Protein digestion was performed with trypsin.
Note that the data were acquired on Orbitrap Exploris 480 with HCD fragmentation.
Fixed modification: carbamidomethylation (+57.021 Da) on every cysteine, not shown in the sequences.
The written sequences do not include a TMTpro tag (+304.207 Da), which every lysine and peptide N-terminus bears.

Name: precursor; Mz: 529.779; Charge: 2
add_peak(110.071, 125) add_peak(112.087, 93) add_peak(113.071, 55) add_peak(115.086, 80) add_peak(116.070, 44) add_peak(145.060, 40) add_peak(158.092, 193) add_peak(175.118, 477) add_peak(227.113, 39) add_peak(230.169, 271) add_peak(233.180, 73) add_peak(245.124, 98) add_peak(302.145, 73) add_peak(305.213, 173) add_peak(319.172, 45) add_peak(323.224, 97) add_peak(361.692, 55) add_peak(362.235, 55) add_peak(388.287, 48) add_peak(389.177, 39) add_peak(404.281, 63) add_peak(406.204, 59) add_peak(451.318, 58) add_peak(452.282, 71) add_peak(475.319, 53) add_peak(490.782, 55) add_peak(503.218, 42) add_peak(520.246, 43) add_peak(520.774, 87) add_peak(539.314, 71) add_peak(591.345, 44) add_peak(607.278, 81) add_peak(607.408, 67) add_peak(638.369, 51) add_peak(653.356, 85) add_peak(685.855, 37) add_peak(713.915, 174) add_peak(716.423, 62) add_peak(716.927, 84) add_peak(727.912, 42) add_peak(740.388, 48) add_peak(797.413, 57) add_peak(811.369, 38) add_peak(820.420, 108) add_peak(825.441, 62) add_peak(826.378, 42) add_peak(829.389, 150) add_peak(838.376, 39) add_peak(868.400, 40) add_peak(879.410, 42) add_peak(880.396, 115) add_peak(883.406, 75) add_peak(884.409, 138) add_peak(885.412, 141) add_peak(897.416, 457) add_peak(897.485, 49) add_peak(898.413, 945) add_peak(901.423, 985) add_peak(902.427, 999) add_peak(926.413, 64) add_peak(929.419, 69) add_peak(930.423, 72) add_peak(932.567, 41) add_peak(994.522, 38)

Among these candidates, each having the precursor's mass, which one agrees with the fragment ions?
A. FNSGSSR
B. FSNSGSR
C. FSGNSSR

B - FSNSGSR. How many b and y ions does each candidate match? 6 for A, 10 for B and 6 for C.

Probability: 99%
Fragment annotation: 112.087 -> imm(R-NH3), 158.092 -> y1-NH3, 175.118 -> y1, 245.124 -> y2-NH3, 302.145 -> y3-NH3, 305.213 -> tag ion, 319.172 -> y3, 389.177 -> y4-NH3, 406.204 -> y4, 452.282 -> b1, 503.218 -> y5-NH3, 520.246 -> y5, 520.774 -> precursor-H2O^2+, 539.314 -> b2, 607.278 -> y6, 653.356 -> b3, 740.388 -> b4, 797.413 -> b5